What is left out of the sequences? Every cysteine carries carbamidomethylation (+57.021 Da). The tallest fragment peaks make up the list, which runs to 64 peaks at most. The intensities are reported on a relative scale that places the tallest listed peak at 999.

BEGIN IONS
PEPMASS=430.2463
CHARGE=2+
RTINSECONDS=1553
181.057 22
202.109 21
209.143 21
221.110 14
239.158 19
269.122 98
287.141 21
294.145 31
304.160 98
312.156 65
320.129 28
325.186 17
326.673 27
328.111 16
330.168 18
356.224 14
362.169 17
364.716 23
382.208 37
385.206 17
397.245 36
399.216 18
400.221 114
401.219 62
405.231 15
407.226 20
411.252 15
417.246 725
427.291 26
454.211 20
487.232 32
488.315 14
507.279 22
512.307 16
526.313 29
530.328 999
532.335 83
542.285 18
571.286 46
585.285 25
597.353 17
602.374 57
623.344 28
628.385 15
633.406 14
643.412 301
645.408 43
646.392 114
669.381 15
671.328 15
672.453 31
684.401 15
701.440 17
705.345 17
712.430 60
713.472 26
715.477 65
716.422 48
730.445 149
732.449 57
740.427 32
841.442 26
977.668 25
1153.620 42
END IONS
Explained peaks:
y2: 304.160
b3-H2O: 312.156
b3: 330.168
y3-NH3: 400.221
y3: 417.246
SIIL internal: 427.291
y4: 530.328
y5: 643.412
y6-H2O: 712.430
y6: 730.445
Sequence: ESIILER (80%); or ESLLLER (15%)
Leucine and isoleucine cannot be told apart here.

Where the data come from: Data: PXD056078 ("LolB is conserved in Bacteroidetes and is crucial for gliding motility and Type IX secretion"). The specimen is from Flavobacterium johnsoniae. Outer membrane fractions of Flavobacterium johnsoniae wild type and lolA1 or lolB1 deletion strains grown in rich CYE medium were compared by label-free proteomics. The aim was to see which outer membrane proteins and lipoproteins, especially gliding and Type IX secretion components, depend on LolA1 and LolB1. Digest: trypsin. Measurements were performed with timsTOF Pro as the instrument.